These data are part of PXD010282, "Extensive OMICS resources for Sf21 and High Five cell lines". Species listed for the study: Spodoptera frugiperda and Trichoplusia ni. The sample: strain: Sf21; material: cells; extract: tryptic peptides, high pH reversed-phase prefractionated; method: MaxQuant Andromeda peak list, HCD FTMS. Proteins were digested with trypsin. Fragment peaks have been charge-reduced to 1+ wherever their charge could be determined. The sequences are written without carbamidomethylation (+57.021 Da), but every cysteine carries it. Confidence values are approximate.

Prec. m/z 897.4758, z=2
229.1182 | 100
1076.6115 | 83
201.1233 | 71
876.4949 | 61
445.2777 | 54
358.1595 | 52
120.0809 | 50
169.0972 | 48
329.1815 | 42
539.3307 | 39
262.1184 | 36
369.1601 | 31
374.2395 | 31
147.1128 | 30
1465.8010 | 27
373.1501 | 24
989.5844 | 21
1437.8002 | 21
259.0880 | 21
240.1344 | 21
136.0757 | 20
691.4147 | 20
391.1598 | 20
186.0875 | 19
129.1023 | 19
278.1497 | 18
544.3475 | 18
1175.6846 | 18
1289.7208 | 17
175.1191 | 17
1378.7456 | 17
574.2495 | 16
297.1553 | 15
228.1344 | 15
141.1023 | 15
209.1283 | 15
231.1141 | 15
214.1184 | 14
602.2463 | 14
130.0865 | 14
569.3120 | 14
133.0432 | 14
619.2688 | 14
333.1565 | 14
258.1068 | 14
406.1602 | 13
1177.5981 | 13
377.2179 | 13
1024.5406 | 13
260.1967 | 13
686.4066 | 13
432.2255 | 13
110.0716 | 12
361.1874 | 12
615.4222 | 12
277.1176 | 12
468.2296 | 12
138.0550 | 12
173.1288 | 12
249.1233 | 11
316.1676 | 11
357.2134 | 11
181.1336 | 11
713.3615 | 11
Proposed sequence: VEEFNVSIGQFVANIK
Reliability: near certain, 99%
Precursor error: +0.6 ppm
Intensity explained: 61%
Bonds covered: 13 of 15
Neutral mass: 1792.937 Da
Order not shown by the fragments: V1-E2, G9-Q10
Matched peaks:
120.0809 → imm(F)
129.1023 → y1-H2O
130.0865 → y1-NH3
147.1128 → y1
186.0875 → internal-GQ
201.1233 → a2
214.1184 → internal-NV
228.1344 → internal-NI
229.1182 → b2
249.1233 → internal-EF-CO
260.1967 → y2
262.1184 → internal-FN
277.1176 → internal-EF
333.1565 → internal-GQF
357.2134 → y3-NH3
358.1595 → b3
361.1874 → internal-FNV
373.1501 → internal-EFN-H2O
374.2395 → y3
391.1598 → internal-EFN
406.1602 → internal-EEF
432.2255 → internal-GQFV
445.2777 → y4
544.3475 → y5
602.2463 → b5-NH3
619.2688 → b5
691.4147 → y6
876.4949 → y8
989.5844 → y9
1076.6115 → y10
1175.6846 → y11
1289.7208 → y12